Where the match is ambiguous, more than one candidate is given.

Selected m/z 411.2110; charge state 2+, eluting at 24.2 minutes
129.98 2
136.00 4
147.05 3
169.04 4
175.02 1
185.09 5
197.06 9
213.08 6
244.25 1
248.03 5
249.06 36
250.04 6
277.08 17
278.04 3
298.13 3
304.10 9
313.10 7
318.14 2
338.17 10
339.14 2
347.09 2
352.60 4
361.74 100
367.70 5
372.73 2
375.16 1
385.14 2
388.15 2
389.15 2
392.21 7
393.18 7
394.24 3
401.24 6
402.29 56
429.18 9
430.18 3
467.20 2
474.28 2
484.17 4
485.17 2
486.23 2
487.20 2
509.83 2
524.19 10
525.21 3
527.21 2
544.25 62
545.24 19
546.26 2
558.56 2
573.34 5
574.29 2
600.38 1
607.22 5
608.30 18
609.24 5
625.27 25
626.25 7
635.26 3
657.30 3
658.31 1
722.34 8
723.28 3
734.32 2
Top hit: VPTGEYR
Conf.: firm, 99%
Mods: none; Calculated mass: 820.4079 Da; Intensity explained: 53%; Backbone bonds with an ion: 4 of 6; Measured neutral mass: 820.407 Da; Order not fixed by the main ion series: G4-E5, Y6-R7
Labelled peaks: y(2) +YR 338.17, y(4) +GE 524.19, y(5) +T 625.27, y(5)^2 313.10, y(6) +P 722.34, y(6)^2 361.74, b(2) +VP 197.06, b(3) +T 298.13, b(5) +GE 484.17, y(5)-H2O 607.22, y(5)-NH3 608.30, y(5)-H2O^2 304.10, a(2) 169.04, precursor-H2O^2 402.29, immonium Y 136.00, b(5) iso1 485.17, y(4) iso1 525.21, y(5)-NH3 iso1 609.24, y(5) iso1 626.25, y(6) iso1 723.28

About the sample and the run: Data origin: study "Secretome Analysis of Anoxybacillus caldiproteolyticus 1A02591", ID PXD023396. Organism of origin: Thermaerobacillus caldiproteolyticus. Conditions of this sample: strain: 1A02591; material: culture supernatant (secretome); medium: casein medium (0.3% casein, 0.2% yeast extract, artificial seawater, pH 7.5); time: 12 h growth at 55°C; extract: TCA/acetone precipitated proteins, trypsin digest; genome: JAEILW000000000. For digestion, trypsin was used. Precursors were fragmented using CID; instrument: LTQ Orbitrap Elite. Fragment m/z values are accurate only to about 0.5.